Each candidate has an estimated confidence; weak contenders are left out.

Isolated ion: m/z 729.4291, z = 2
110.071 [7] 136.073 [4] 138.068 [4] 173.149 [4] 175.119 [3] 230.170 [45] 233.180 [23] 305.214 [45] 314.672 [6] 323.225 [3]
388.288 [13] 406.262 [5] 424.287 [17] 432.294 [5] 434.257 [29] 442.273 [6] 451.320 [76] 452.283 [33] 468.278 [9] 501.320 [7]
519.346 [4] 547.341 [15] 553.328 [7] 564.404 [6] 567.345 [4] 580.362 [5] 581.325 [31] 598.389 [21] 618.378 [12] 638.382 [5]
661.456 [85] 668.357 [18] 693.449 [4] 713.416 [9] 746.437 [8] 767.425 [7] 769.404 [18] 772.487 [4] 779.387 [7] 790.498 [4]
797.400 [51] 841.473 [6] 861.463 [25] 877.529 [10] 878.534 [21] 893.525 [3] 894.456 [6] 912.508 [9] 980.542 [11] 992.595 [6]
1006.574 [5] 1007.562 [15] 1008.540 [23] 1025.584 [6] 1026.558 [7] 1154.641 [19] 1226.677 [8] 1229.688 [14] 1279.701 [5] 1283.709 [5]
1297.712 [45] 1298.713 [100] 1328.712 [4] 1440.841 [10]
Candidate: [TMTpro]-FESEPLK[TMTpro]
Confidence: almost certain, 99%
Calculated monoisotopic mass: 1456.8423 Da | Backbone bonds with an ion: 6 of 6 | Precursor neutral mass: 1456.844 Da
Explained peaks: [(305.214, "intact tag"), (424.287, "a1"), (451.320, "y1"), (452.283, "b1"), (553.328, "a2"), (564.404, "y2"), (581.325, "b2"), (661.456, "y3"), (668.357, "b3"), (769.404, "a4"), (772.487, "y4-H2O"), (779.387, "b4-H2O"), (790.498, "y4"), (797.400, "b4"), (877.529, "y5"), (894.456, "b5"), (1006.574, "y6")]

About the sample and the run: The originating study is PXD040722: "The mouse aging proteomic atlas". The sample under study is from Mus musculus. Sample details: strain: C57BL/6J; genotype: wild type; mixed in run: ages 6, 15, 24 and 30 months. Proteolysis was carried out with trypsin. For these measurements the instrument was Orbitrap Fusion Lumos.